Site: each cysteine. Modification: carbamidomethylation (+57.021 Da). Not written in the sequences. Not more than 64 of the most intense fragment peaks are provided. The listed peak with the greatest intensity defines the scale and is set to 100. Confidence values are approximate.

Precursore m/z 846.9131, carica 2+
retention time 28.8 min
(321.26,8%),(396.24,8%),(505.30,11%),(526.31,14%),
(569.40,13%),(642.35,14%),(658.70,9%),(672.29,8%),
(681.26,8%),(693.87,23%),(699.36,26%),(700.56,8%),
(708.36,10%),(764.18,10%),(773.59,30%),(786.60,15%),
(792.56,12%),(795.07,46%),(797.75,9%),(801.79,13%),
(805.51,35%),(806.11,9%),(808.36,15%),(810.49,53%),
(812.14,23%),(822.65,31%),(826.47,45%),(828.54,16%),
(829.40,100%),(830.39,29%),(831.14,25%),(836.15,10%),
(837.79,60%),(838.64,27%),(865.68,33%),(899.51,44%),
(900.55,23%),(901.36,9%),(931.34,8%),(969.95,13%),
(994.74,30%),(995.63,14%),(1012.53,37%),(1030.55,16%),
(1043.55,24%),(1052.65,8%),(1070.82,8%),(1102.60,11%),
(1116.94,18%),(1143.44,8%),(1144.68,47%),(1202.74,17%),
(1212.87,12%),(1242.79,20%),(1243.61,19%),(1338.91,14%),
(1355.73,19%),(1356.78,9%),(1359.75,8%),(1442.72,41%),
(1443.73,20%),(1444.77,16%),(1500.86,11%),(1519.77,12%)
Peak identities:
642.35 → y5
699.36 → y6
828.54 → y7
899.51 → y8
1012.53 → y9
1143.44 → y10
1242.79 → y11
1442.72 → y13
865.68 → b8
994.74 → b9
1500.86 → b14-H2O
1355.73 → y12 or b13
837.79 → prec-H2O++
900.55 → y8 isotope
995.63 → b9 isotope
1243.61 → y11 isotope
1443.73 → y13 isotope
Leading candidate: LHSIVMLAEGCGSYR, 0.99
Modified residues: only the fixed ones
Molecular formula: C72H117N21O22S2
Theoretical neutral mass: 1691.8123 Da
Explained intensity: 33%
Bonds covered: 8 of 14
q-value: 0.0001

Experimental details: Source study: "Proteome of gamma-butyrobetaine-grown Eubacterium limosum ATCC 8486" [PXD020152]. organism=Eubacterium limosum. The sample: strain: ATCC 8486; genome: CP019962.1; material: cells; treatment: gamma-butyrobetaine as growth substrate; dose: 50 mM; medium: defined anaerobic low salt medium. Proteolysis was carried out with trypsin. MS instrument: Orbitrap Fusion. Fragment tolerance: 0.5 m/z.